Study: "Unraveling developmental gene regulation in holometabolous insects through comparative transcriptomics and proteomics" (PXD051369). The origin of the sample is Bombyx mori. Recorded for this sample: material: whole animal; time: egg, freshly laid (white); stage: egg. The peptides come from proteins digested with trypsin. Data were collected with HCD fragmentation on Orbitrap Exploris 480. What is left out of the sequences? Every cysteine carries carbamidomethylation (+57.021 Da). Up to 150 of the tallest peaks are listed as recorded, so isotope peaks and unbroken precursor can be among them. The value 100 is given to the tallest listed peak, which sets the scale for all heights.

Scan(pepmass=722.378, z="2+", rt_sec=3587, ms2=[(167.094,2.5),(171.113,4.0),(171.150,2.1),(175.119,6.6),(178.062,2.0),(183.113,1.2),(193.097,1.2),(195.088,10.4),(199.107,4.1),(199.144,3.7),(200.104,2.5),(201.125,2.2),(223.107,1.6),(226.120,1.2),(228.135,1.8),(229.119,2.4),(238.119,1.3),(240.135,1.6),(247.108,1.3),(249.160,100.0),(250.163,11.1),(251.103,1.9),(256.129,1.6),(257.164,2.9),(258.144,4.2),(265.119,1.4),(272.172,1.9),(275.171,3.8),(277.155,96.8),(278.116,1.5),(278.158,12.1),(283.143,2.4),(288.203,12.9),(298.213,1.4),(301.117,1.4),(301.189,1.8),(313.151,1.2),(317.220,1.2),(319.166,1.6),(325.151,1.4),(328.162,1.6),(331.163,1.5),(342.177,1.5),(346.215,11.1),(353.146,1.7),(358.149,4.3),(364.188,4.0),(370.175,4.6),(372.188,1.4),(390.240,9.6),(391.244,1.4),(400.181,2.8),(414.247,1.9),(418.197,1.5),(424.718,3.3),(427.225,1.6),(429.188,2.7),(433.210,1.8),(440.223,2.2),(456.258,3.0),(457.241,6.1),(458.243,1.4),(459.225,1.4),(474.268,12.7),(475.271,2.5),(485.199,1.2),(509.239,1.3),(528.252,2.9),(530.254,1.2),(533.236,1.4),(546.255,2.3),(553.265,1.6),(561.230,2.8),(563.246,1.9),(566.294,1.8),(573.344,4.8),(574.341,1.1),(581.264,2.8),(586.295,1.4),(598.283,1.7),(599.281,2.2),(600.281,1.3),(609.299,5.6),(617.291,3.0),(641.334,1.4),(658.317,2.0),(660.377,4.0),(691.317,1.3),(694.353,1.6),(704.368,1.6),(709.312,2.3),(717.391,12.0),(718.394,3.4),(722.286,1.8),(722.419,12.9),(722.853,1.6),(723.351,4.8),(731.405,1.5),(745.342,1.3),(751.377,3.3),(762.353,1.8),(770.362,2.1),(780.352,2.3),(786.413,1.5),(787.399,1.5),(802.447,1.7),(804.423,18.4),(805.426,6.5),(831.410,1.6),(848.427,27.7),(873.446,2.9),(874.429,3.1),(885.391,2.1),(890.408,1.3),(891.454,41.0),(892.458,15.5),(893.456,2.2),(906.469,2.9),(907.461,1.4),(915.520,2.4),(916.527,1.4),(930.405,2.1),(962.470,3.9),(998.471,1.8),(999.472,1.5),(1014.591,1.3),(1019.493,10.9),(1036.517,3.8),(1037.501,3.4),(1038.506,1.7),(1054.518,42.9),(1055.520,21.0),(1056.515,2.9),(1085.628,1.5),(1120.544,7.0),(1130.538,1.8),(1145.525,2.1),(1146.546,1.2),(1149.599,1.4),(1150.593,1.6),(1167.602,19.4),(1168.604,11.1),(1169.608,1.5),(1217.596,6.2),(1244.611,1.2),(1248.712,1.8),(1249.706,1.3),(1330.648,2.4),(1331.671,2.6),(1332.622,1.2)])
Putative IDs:
1. IYIYSSGSVQAQK (prob. 0.99)
Modified residues: none
Molecular formula: C65H102N16O21
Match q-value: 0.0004
Protein match: Enolase-phosphatase E1 (A0A8R2R8M9)
Residues: 1578-1590
Protein's organism: Bombyx mori
Neutral mass: 1442.741 Da
What each peak is:
int. QA: 200.104
int. YS-CO: 223.107
int. VQ: 228.135
a(2): 249.160
a(2) isotope: 250.163
int. YS: 251.103
y(2)-NH3: 258.144
y(2): 275.171
b(2): 277.155
b(2) isotope: 278.158
int. QAQ: 328.162
int. SGSV: 331.163
int. IYS: 364.188
int. GSVQ: 372.188
b(3): 390.240
b(3) isotope: 391.244
y(4)-H2O: 456.258
y(4)-NH3: 457.241
y(4)-NH3 isotope: 458.243
y(4): 474.268
y(4) isotope: 475.271
y(7): 717.391
y(7) isotope: 718.394
y(8)-H2O: 786.413
y(8)-NH3: 787.399
y(8): 804.423
y(8) isotope: 805.426
y(9)-H2O: 873.446
y(9)-NH3: 874.429
y(9): 891.454
y(9) isotope: 892.458
y(9) 2nd isotope: 893.456
y(10)-H2O: 1036.517
y(10)-NH3: 1037.501
y(10)-NH3 isotope: 1038.506
y(10): 1054.518
y(10) isotope: 1055.520
y(10) 2nd isotope: 1056.515
y(11)-H2O: 1149.599
y(11)-H2O isotope: 1150.593
y(11): 1167.602
y(11) isotope: 1168.604
y(11) 2nd isotope: 1169.608
Likely interfering peptide: IDPTGNPGQYDIR/2 at m/z 723.36, with y(1) 175.119, b(2) 229.119, y(2) 288.203, y(4) 566.294, b(6) 598.283, y(5) 694.353, y(6) 751.377, y(7) 848.427, y(8) 962.470, y(9) 1019.493, y(10) 1120.544, y(11) 1217.596, y(12) 1332.622